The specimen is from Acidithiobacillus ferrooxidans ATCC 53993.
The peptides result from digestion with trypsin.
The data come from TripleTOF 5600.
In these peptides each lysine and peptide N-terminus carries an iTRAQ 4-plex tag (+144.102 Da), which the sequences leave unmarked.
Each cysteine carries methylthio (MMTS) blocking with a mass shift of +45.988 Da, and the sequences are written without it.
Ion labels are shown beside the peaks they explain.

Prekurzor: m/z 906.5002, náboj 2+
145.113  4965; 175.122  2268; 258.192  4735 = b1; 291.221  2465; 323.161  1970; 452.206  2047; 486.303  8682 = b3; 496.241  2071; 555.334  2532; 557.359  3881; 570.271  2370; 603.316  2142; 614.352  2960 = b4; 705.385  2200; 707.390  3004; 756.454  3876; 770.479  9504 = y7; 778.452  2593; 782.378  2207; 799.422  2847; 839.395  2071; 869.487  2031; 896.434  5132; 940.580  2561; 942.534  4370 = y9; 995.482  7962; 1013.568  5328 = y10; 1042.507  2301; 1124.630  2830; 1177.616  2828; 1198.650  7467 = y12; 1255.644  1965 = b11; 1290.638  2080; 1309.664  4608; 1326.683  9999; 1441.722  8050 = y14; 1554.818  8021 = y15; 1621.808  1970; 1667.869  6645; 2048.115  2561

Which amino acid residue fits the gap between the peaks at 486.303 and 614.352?
The two peaks differ by 128.049; this matches glutamine (Q), residue mass 128.059.

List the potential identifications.
ILDQGQAGDNVGVLLR
Confidence: 0.99

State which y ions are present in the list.
y7, y9, y10, y12, y14 and y15.

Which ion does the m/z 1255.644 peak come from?
At m/z 1255.644 the ion is b11, which denotes the first 11 residues (ILDQGQAGDNV), charge 1+.

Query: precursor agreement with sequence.
Expected m/z 906.5084; deviation -9.1 ppm.